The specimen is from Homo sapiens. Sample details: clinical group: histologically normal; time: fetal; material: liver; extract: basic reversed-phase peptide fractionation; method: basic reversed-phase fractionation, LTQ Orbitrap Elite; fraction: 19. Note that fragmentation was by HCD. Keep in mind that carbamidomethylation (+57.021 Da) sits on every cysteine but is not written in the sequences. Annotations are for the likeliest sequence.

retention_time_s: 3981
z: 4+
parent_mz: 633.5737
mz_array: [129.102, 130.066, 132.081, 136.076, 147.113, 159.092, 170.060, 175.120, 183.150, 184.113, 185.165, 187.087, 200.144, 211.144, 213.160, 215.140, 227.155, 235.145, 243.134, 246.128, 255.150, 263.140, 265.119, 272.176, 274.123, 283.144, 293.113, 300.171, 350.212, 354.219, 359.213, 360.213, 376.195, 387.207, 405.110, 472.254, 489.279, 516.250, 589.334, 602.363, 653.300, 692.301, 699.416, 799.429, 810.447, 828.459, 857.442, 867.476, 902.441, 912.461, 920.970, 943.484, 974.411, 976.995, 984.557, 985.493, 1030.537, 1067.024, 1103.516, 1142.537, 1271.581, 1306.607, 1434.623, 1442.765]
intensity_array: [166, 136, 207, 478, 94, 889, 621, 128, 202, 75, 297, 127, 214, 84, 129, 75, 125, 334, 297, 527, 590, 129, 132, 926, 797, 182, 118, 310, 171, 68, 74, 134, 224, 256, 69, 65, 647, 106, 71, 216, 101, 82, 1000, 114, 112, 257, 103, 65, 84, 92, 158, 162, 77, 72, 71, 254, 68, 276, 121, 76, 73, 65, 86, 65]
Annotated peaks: 175.120 -> y1 +R, 376.195 -> y3 +SN, 489.279 -> y4 +L, 602.363 -> y5 +I, 699.416 -> y6 +P, 350.212 -> y6++, 828.459 -> y7 +E, 943.484 -> y8 +D, 1103.516 -> y9 +C, 799.429 -> y13++, 920.970 -> y15++ +QD, 985.493 -> y16++ +E, 1067.024 -> y17++ +Y, 300.171 -> b2 +WL, 810.447 -> y7-H2O, 912.461 -> y15-NH3++, 272.176 -> a2, 183.150 -> int. PL-CO, 185.165 -> int. LV-CO, 211.144 -> int. PL, 213.160 -> int. LV, 235.145 -> int. VY-CO, 263.140 -> int. VY, 265.119 -> int. YE-CO, 293.113 -> int. YE, 405.110 -> int. CDE, 136.076 -> imm Y, 159.092 -> imm W
Sequence: WLVYEQDRPLKCDEPILSNR
Confidence: almost certain
Lower-ranked matches: -
Formula: C112H175N31O34S
Monoisotopic mass: 2530.2638 Da
Precursor mass error: +0.7 ppm
Explained intensity: 57%
Backbone bonds with an ion: 13 of 19
Protein: Phosphatidylethanolamine-binding protein 1 (PEBP1, P30086)
Protein positions: 122-141
Organism: Homo sapiens
Observed mass: 2530.266 Da
Order taken from the database: W1-L2, Q6-D7, R8-K11, S18-N19